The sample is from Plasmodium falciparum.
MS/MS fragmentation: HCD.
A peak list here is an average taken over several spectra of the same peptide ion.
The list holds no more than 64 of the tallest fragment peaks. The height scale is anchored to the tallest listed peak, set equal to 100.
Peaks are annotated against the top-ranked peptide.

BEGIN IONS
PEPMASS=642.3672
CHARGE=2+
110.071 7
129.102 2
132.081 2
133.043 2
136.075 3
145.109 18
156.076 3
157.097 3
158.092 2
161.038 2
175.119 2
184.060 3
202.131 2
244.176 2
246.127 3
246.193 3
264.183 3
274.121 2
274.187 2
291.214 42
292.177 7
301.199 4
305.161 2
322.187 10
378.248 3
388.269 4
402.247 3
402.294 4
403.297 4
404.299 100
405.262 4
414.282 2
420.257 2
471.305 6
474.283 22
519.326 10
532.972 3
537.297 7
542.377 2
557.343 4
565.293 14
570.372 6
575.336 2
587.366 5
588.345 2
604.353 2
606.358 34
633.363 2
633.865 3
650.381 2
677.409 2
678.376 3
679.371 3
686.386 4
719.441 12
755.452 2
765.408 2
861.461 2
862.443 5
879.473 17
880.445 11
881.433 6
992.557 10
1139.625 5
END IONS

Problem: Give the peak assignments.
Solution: 133.04 (imm C(cam)), 145.11 (tag ion), 246.13 (int(IC[+57.0215]-CO)), 264.18 (a1), 274.12 (int(IC[+57.0215])), 274.19 (y1-NH3), 291.21 (y1), 292.18 (b1), 404.30 (y2), 405.26 (b2), 519.33 (y3), 537.30 (a3), 565.29 (b3), 588.35 (y4-H2O), 606.36 (y4), 633.36 (precursor-H2O^2), 633.87 (precursor-H2O^2 M+1), 650.38 (a4), 678.38 (b4), 679.37 (b4 M+1), 719.44 (y5), 765.41 (b5), 861.46 (y6-H2O), 879.47 (y6), 992.56 (y7)

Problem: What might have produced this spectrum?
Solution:
1. [+144.1021]-FIC[+57.0215]ISDLK[+144.1021] (99%)

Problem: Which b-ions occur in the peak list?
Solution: b1, b2, b3, b4 and b5.